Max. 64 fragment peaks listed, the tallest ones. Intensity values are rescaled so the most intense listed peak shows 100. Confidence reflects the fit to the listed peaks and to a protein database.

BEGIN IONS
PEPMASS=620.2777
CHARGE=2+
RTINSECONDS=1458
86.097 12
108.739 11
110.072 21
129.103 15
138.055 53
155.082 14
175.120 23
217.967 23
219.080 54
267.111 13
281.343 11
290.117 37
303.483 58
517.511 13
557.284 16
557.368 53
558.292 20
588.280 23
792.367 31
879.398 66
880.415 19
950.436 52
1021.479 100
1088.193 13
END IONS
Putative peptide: AM[Oxidation]AASYNNPER
Chance of being right: 99%
Close rivals: n/a
PTMs: oxidation on M2; Theoretical neutral mass: 1238.5350 Da; Precursor mass error: +4.7 ppm; Intensity explained: 53%; Backbone bonds with an ion: 5 of 10; Protein match: UV excision repair protein RAD23 (Rad23, Q9XZE0); Stretches of unproven order: A1-M2, Y6-E10
Assignments:
- 175.120: y1
- 792.367: y6
- 879.398: y7
- 950.436: y8
- 1021.479: y9
- 219.080: b2
- 290.117: b3
- 155.082: b2-CH4SO
- 588.280: prec-CH4SO(2+)

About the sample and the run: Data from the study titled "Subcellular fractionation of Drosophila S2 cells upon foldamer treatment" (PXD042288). The biological source of the sample is Drosophila melanogaster. Recorded for this sample: material: cultured cells; medium: Schneider's Drosophila medium; time: 48 h. The proteins had been digested by trypsin. The instrument was Q Exactive HF, and the fragmentation method was HCD.